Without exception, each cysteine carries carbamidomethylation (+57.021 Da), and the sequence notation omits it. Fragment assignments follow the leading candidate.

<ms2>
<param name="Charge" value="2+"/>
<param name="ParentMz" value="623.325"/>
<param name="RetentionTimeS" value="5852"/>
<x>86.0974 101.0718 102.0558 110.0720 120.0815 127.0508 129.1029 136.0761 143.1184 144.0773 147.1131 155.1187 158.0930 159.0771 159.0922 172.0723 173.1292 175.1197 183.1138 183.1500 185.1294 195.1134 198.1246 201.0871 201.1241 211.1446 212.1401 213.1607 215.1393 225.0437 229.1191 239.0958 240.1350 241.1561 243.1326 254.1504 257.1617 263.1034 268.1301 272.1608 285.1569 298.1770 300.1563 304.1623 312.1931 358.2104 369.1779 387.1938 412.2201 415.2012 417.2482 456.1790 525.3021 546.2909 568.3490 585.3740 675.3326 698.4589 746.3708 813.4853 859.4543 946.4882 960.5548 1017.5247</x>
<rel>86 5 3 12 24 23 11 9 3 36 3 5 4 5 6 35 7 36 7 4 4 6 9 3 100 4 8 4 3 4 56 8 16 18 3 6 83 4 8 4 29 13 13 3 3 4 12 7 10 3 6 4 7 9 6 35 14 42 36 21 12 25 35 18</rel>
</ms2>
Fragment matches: {"175.1197": "y(1) +R", "304.1623": "y(2) +E", "417.2482": "y(3) +L", "546.2909": "y(4) +E", "675.3326": "y(5) +E", "746.3708": "y(6) +A", "859.4543": "y(7) +L", "946.4882": "y(8) +S", "1017.5247": "y(9) +A", "229.1191": "b(2) +DL", "300.1563": "b(3) +A", "158.0930": "y(1)-NH3", "369.1779": "b(4)-H2O", "201.1241": "a(2)", "272.1608": "a(3)", "159.0771": "internal AS", "185.1294": "internal LA", "201.0871": "internal AE", "215.1393": "internal EL-CO", "243.1326": "internal EL", "86.0974": "Imm-L/I", "102.0558": "Imm-E"}
Best match: DLASLAEELER
Match probability: 0.99
Elemental formula: C52H88N14O21 | Calculated mass: 1244.6248 Da | Explained intensity: 44% | Bonds covered: 9 of 10 | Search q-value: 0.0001

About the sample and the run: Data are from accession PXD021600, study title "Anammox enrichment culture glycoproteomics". The study covers Candidatus Kuenenia stuttgartensis and Candidatus Brocadia sapporoensis. Digest: trypsin. MS/MS on Q Exactive, fragmentation by HCD.